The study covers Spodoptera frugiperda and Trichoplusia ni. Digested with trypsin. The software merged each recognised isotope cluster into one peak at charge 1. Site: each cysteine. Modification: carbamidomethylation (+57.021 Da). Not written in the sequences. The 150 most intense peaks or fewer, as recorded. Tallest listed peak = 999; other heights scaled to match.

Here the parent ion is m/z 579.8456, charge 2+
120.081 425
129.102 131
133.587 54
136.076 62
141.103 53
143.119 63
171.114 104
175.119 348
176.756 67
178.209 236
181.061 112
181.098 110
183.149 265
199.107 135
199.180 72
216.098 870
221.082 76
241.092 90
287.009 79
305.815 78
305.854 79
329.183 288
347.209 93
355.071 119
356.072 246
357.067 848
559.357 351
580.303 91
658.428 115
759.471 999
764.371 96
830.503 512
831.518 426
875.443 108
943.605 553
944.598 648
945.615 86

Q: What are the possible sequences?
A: SQLATVVLATR (99%)

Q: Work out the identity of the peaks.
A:
- 175.12: y1+
- 216.10: b2+
- 329.18: b3+
- 347.21: y3+
- 559.36: y5+
- 658.43: y6+
- 759.47: y7+
- 830.50: y8+
- 943.61: y9+

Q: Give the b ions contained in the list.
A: b2 and b3.

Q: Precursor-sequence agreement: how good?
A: Since the calculated m/z is 579.8457, the error works out to -0.2 ppm.